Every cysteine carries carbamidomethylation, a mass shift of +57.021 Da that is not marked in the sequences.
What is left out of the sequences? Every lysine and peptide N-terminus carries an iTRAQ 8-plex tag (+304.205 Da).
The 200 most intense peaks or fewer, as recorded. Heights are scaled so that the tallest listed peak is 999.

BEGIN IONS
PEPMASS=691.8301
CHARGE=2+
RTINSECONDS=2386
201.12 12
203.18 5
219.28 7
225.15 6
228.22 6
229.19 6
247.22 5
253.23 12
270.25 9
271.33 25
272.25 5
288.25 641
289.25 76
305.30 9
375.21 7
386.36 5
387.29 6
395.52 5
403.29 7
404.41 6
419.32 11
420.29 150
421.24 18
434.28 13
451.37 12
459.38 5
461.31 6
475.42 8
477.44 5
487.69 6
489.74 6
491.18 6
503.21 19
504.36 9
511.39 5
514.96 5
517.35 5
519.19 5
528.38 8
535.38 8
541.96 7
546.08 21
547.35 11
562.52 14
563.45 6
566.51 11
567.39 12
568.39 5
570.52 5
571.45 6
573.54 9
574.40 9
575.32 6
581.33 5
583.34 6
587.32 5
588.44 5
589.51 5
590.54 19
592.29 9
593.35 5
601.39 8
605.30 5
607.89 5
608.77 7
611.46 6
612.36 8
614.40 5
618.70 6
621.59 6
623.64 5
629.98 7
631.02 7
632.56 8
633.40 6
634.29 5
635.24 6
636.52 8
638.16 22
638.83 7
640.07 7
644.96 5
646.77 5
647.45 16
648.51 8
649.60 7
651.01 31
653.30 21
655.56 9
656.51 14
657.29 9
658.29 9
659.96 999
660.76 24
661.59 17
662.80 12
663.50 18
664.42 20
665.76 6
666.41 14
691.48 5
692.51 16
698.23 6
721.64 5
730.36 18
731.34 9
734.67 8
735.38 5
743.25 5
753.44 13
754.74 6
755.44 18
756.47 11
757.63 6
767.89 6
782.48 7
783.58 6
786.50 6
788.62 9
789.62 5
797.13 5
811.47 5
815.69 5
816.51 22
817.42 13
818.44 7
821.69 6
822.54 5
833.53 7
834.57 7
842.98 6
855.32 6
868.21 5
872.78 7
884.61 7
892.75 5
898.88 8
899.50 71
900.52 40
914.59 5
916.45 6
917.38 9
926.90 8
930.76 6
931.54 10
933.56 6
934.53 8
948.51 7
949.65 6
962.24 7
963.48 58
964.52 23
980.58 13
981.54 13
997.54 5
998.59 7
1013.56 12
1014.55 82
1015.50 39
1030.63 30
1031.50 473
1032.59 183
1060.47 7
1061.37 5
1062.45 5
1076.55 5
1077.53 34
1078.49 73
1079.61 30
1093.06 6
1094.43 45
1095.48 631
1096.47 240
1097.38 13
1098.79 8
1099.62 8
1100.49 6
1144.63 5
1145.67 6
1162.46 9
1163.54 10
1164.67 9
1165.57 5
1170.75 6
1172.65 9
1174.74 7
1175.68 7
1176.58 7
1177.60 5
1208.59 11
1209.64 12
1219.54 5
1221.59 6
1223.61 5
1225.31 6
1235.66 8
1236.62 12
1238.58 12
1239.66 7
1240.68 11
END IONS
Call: DM[Oxidation]YSYDIR
Confidence: secure, 99%
Modifications: oxidation on M2 | Molecular formula: C53[13C]7H91N14[15N]O20S | Calculated mass: 1381.6491 Da | Explained intensity: 36% | Bond coverage: 4 of 7 | Source protein: Sarcosine dehydrogenase, mitochondrial (Sardh, Q64380) | Residues: 437-444
Annotated peaks:
y2 288.25
y5 653.30
y6 816.51
y7 963.48
b1 420.29
b6 1095.48
y2-NH3 271.33
b6-H2O 1077.53
b6-NH3 1078.49
b1 isotope 421.24
y7 isotope 964.52
b6-NH3 isotope 1079.61
b6 isotope 1096.47

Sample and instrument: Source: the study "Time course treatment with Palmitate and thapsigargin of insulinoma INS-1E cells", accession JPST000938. Sample: Rattus rattus. The sample: material: INS-1E insulinoma cells; strain: INS-1E. Proteolysis was carried out with trypsin. Tandem mass spectra were obtained on LTQ Orbitrap Velos by means of CID fragmentation. Fragments were measured at unit resolution, so match them within 0.5 m/z.